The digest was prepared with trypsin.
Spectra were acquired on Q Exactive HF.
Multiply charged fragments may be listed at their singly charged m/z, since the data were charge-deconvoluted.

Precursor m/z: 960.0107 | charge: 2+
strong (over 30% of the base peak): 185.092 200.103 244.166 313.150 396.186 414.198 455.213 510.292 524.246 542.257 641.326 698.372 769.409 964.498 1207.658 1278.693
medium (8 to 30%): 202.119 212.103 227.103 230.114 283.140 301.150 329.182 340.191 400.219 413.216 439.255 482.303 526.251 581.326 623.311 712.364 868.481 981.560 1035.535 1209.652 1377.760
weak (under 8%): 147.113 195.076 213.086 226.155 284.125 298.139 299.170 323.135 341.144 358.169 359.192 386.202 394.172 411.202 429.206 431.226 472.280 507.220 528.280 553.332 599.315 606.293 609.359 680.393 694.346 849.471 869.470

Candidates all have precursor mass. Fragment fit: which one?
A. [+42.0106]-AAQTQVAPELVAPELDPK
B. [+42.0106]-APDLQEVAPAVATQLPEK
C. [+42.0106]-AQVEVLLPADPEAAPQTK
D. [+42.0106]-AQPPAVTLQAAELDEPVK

Final answer: A, [+42.0106]-AAQTQVAPELVAPELDPK. Matched b and y ions: 17 for A, 1 for B, 1 for C and 2 for D.

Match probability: 0.99
Peak annotations: 147.113 (y1+), 244.166 (y2+), 359.192 (y3+), 472.280 (y4+), 698.372 (y6+), 769.409 (y7+), 868.481 (y8+), 981.560 (y9+), 1207.658 (y11+), 1278.693 (y12+), 1377.760 (y13+), 185.092 (b2+), 313.150 (b3+), 414.198 (b4+), 542.257 (b5+), 641.326 (b6+), 712.364 (b7+), 226.155 (y2-H2O+), 396.186 (b4-H2O+), 524.246 (b5-H2O+), 623.311 (b6-H2O+), 694.346 (b7-H2O+), 386.202 (a4+), 200.103 (int AQ), 202.119 (int QT-CO), 212.103 (int QT-H2O), 213.086 (int DP), 227.103 (int PE), 230.114 (int QT), 283.140 (int AQT-H2O), 298.139 (int APE), 299.170 (int QVA), 301.150 (int AQT), 329.182 (int TQV), 358.169 (int QTQ), 400.219 (int TQVA), 429.206 (int AQTQ), 439.255 (int PELV), 455.213 (int PELD), 510.292 (int PELVA)